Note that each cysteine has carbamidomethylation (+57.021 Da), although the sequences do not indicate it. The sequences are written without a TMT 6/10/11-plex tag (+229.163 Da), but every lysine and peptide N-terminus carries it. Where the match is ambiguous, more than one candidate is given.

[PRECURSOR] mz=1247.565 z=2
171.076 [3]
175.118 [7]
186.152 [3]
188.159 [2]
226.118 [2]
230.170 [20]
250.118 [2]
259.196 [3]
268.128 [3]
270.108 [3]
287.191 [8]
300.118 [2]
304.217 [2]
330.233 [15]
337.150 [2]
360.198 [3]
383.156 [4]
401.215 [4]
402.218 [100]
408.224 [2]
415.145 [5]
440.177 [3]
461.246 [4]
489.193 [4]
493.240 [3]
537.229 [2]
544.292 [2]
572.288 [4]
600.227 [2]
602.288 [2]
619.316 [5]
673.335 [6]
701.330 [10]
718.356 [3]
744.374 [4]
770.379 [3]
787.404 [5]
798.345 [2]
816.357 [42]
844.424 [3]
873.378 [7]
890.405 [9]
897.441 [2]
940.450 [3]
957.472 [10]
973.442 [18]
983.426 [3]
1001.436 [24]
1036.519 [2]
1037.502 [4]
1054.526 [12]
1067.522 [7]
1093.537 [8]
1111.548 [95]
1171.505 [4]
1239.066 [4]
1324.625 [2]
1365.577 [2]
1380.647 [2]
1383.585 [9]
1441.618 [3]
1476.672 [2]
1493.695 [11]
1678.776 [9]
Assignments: 175.12 is y1 +R; 360.20 is y3 +GQ; 461.25 is y4 +T; 619.32 is y6 +GT; 787.40 is y8 +PA; 844.42 is y9 +G; 957.47 is y10 +P(+15.99); 1054.53 is y11 +P; 1111.55 is y12 +G; 1380.65 is y15 +GPD; 1493.70 is y16 +P(+15.99); 1678.78 is y18 +GQ; 287.19 is b1 +G; 402.22 is b2 +D; 572.29 is b4 +P(+15.99)G; 701.33 is b5 +E; 816.36 is b6 +D; 873.38 is b7 +G; 1001.44 is b8 +Q; 1171.51 is b10 +P(+15.99)G; 1383.59 is b12 +PD; 602.29 is y6-NH3; 770.38 is y8-NH3; 940.45 is y10-NH3; 1036.52 is y11-H2O; 1037.50 is y11-NH3; 1093.54 is y12-H2O; 1476.67 is y16-NH3; 798.35 is b6-H2O; 983.43 is b8-H2O; 1365.58 is b12-H2O; 259.20 is a1; 544.29 is a4; 673.34 is a5; 973.44 is a8; 171.08 is internal P(+15.99)G; 226.12 is internal GPA; 268.13 is internal P(+15.99)GP; 270.11 is internal GPD; 300.12 is internal P(+15.99)GE; 383.16 is internal P(+15.99)GPD; 415.15 is internal DP(+15.99)GE; 440.18 is internal P(+15.99)GPDG; 493.24 is internal PP(+15.99)GPAG; 537.23 is internal P(+15.99)GPDGP; 600.23 is internal P(+15.99)GEDGQ; 230.17 is cleaved tag
Peptide: GDP(+15.99)GEDGQP(+15.99)GPDGPP(+15.99)GPAGTTGQR (confidence 75%)

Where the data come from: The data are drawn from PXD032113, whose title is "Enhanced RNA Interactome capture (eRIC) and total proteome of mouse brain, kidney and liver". Organism of origin: Mus musculus. Recorded for this sample: strain: C57BL/6J; genotype: wild type. Digestion: trypsin. MS/MS acquired on Orbitrap Fusion Lumos.